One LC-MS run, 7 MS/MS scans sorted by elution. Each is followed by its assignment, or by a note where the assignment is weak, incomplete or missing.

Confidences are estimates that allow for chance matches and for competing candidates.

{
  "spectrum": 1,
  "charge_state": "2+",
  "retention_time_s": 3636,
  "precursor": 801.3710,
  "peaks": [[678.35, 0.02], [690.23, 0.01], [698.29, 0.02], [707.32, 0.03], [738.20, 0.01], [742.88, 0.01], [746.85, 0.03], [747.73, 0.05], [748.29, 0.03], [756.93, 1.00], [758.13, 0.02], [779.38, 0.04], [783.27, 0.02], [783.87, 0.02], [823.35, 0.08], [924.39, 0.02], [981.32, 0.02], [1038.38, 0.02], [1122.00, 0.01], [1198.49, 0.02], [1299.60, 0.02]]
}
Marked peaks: 678.35: y7; 779.38: y8; 823.35: b4; 924.39: b5; 1038.38: b7; 1198.49: b8; 1299.60: b9
Putative peptide: [+304.2071]-AC[+57.0215]TWTGGC[+57.0215]TNVA - highly likely
Chemical formula: C60[13C]7H105N17[15N]2O22S2 | Cleavages seen: 5 of 11 | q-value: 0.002 | Observed mass: 1600.727 Da

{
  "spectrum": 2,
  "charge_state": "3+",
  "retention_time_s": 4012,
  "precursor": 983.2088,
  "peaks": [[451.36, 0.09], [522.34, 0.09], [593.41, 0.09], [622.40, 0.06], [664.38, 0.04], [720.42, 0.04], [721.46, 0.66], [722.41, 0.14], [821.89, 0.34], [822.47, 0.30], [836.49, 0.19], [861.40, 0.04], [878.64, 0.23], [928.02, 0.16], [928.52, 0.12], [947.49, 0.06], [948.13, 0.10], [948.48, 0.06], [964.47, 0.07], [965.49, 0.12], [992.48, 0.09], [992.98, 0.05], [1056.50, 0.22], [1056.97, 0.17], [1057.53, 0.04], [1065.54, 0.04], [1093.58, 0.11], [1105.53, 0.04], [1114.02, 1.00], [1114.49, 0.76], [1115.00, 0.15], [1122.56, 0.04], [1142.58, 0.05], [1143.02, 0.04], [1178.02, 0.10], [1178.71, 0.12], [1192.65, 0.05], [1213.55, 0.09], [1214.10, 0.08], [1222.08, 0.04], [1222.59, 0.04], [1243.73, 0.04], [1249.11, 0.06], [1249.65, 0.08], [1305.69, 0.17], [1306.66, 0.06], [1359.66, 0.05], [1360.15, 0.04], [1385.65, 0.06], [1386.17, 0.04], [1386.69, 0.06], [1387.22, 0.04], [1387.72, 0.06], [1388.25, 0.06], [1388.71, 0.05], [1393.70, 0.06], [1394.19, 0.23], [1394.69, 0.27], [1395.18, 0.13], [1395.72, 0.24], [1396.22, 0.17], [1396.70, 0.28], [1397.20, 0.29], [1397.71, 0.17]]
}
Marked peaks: 451.36: y1; 522.34: y2; 593.41: y3; 664.38: y4; 721.46: y5; 836.49: y6; 964.47: y7; 1093.58: y8; 1192.65: y9; 1305.69: y10; 1222.08: y20++; 861.40: b6; 1243.73: b9; 622.40: b9++; 821.89: b12++; 878.64: b13++; 928.02: b14++; 992.48: b15++; 1056.50: b16++; 1114.02: b17++; 1142.58: b18++; 1178.02: b19++; 1249.11: b21++; 947.49: y7-NH3; 722.41: y5 13C; 1306.66: y10 13C
Putative peptide: [+304.2071]-TVTVGVRPEHFDIVEQN[+0.9840]GAAAK[+304.2071] - almost certain
Chemical formula: C118[13C]14H213N31[15N]4O40 | Cleavages seen: 13 of 21 | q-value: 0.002 | Observed mass: 2946.605 Da

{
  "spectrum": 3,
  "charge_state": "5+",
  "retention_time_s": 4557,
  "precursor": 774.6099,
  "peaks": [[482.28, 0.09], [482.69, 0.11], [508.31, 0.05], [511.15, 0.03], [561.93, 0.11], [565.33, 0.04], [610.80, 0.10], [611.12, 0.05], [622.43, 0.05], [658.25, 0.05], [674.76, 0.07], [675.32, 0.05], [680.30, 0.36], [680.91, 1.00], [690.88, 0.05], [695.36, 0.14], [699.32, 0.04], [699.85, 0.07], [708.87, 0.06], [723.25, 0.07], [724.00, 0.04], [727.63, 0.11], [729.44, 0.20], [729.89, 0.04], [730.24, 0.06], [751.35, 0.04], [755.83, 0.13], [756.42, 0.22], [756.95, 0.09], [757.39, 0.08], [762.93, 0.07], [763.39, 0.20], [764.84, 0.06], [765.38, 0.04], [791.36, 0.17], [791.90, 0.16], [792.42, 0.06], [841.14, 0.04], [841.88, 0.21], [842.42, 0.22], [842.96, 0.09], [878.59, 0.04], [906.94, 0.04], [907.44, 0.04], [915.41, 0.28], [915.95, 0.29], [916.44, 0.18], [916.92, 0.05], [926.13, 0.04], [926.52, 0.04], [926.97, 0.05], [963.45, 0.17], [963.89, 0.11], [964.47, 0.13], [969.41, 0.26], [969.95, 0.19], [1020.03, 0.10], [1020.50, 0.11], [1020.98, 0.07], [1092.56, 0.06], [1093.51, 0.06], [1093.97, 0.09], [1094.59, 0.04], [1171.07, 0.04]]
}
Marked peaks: 508.31: y2; 565.33: y3; 622.43: y4; 751.35: y5; 482.28: y7++; 1092.56: y8; 878.59: b5; 1093.97: b17++; 969.41: b21+++; 763.39: b4-H2O or y9++; 963.45: y7 or b15++; 1020.03: b16++ or y14-H2O++
Putative peptide: [+304.2071]-IHPEPDGTYTLPEGNLFTGK[+304.2071]EPDEGGGK[+304.2071] via the M+1 peak - highly likely
Chemical formula: C154[13C]21H270N36[15N]6O55 | Cleavages seen: 8 of 27 | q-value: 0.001 | Observed mass: 3868.013 Da (M+1 peak)

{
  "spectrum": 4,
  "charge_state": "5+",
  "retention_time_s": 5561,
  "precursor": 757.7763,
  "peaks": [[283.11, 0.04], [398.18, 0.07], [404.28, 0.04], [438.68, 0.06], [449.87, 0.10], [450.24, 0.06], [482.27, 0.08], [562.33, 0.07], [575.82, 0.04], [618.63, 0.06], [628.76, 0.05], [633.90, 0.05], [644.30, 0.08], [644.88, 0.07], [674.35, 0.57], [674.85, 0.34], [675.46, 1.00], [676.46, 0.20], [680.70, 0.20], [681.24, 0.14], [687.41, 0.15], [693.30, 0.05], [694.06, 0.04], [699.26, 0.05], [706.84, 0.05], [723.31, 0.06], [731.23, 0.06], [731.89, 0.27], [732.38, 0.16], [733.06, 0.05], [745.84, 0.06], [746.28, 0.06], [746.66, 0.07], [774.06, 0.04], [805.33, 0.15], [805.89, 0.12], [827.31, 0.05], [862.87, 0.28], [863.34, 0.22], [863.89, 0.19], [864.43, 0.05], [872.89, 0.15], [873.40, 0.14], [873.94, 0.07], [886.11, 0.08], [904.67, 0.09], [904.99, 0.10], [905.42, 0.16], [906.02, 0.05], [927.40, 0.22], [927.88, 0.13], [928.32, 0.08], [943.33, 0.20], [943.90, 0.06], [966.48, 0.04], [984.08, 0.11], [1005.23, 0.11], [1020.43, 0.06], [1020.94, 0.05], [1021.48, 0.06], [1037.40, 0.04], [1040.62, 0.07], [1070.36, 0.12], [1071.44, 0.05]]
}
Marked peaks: 674.35: y9++; 731.89: y10++; 805.33: y11++; 862.87: y12++; 927.40: y13++; 1020.43: y14++; 680.70: y14+++; 904.99: y21+++; 943.33: y22+++; 404.28: b1; 562.33: b3; 675.46: b4; 872.89: b15++; 676.46: b4 13C
Putative peptide: [+304.2071]-VTGLPGQDGPFQDGAWEDFDPTWSPDGK[+304.2071]R via the M+1 peak - almost certain
Chemical formula: C158[13C]14H249N39[15N]4O53 | Cleavages seen: 11 of 28 | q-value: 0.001 | Observed mass: 3783.845 Da (M+1 peak)

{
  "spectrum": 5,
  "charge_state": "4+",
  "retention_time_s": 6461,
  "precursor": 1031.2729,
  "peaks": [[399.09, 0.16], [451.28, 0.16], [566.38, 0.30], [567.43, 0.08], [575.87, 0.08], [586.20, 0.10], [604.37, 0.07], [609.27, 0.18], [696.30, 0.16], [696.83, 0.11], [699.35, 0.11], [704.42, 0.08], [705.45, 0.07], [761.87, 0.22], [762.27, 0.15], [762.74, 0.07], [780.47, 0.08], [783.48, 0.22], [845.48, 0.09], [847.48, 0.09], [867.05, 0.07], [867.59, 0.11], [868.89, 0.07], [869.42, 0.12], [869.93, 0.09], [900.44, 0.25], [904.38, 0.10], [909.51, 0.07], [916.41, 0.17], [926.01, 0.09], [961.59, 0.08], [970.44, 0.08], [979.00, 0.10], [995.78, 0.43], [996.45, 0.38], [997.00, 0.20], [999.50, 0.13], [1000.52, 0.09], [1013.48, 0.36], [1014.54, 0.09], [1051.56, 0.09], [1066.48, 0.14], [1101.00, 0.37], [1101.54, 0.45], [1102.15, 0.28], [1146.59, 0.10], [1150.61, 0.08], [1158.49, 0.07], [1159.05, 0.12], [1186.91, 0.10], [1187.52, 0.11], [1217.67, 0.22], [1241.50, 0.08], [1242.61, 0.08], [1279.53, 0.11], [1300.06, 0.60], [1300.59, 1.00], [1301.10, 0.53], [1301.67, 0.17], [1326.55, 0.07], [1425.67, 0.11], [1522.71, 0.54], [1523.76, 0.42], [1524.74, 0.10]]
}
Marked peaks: 451.28: y1; 566.38: y2; 780.47: y4; 909.51: y5; 996.45: y15++; 1101.54: y17++; 1159.05: y18++; 1187.52: y19++; 1300.59: y21++; 847.48: b4; 904.38: b5; 1051.56: b6; 1150.61: b7; 575.87: b7++; 1522.71: b11; 1066.48: b17++; 567.43: y2 13C; 1523.76: b11 13C
Putative peptide: [+304.2071]-QDWLGFVDSGLPEGDPLPPLPEGC[+57.0215]FALEDVDK[+304.2071] via the M+1 peak - highly likely
Chemical formula: C175[13C]14H284N38[15N]4O58S | Cleavages seen: 13 of 31 | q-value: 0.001 | Observed mass: 4121.062 Da (M+1 peak)

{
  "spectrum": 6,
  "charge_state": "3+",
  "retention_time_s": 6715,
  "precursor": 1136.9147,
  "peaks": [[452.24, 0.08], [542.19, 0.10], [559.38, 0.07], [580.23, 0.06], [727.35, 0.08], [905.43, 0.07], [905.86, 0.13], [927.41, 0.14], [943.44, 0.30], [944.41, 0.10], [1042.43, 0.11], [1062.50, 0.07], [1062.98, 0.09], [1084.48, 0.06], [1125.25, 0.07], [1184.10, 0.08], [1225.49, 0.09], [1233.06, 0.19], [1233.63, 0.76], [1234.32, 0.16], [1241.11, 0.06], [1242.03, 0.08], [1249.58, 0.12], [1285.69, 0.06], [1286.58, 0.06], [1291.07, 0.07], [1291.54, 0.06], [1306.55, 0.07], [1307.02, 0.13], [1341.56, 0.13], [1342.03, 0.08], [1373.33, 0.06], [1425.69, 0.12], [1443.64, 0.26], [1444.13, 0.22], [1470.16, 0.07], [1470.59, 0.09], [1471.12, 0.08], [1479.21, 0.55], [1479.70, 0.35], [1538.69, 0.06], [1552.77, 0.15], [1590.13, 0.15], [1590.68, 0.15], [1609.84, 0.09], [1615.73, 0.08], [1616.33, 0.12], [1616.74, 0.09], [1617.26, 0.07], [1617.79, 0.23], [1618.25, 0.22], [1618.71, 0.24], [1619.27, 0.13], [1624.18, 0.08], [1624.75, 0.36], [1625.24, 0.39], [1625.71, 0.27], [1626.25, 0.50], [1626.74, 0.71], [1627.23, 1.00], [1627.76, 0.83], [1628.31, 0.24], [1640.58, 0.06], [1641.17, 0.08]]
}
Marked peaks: 1084.48: y10; 1626.74: y15; 905.86: y17++; 1062.98: y20++; 1184.10: y22++; 1233.63: y23++; 1291.07: y24++; 1341.56: y25++; 1443.64: y27++; 1479.21: y28++; 452.24: b1; 580.23: b3; 727.35: b4; 943.44: b6; 1042.43: b7; 1285.69: b9; 927.41: b15++; 1241.11: b20++; 1425.69: b24++; 1617.79: b28++; 542.19: y5-H2O; 1538.69: y14-NH3; 1470.16: y28-H2O++; 944.41: b6 13C; 1286.58: b9 13C
Putative peptide: [+304.2071]-FAGFTDVNELAEAIAGVWERPAAEVN[+0.9840]GNR - about even; alternatively [+304.2071]-FAGFTDVN[+0.9840]ELAEAIAGVWERPAAEVNGNR - less likely; alternatively [+304.2071]-FAGFTDVNELAEAIAGVWERPAAEVNGNR via the M+1 peak - less likely; alternatively [+304.2071]-FAGFTDVNELAEAIAGVWERPAAEVNGN[+0.9840]R - less likely
Observed mass: 3407.722 Da

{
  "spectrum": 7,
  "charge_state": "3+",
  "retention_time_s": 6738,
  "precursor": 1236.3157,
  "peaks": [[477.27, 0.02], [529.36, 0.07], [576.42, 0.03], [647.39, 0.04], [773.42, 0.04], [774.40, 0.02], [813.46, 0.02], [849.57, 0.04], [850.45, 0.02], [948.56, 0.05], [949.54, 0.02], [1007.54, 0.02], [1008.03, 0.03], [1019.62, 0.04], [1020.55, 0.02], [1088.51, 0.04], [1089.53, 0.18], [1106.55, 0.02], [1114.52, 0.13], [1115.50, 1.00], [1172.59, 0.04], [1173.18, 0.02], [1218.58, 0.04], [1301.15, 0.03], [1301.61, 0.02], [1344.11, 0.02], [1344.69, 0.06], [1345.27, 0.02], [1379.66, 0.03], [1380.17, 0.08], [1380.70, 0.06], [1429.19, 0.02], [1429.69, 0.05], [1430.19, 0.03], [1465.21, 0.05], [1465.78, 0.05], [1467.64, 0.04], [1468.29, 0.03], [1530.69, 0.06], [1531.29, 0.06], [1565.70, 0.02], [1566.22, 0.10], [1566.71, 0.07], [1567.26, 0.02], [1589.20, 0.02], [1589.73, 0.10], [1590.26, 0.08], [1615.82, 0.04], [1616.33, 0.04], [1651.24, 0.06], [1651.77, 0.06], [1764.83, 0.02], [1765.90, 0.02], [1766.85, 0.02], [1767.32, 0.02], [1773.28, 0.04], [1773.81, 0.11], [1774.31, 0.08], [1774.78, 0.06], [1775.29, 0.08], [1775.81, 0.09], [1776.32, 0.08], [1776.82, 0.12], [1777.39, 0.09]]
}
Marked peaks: 529.36: y5; 773.42: y7; 1379.66: y28++; 1566.22: y32++; 477.27: b2; 576.42: b3; 647.39: b4; 849.57: b6; 948.56: b7; 1019.62: b8; 1106.55: b9; 1589.73: b30++; 1088.51: b9-H2O; 1089.53: b9-NH3; 1115.50: b22-H2O++; 774.40: y7 13C; 850.45: b6 13C; 949.54: b7 13C; 1020.55: b8 13C
Putative peptide: [+304.2071]-TAVAMAVASGAESLEAAAVVSGETALRDEDLAAVR via the M+1 peak - highly likely
Chemical formula: C150[13C]7H266N42[15N]2O56S | Cleavages seen: 9 of 34 | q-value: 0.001 | Observed mass: 3705.925 Da (M+1 peak)

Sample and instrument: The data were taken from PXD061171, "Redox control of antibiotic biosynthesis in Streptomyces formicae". Origin (species): Streptomyces formicae. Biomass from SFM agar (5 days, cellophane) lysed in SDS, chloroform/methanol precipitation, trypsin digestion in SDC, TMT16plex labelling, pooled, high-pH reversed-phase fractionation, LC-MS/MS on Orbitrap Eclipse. The sample was digested using trypsin. Fragmentation by CID; spectra measured on Orbitrap Eclipse. Low-resolution MS/MS; allow 0.5 m/z on fragment masses.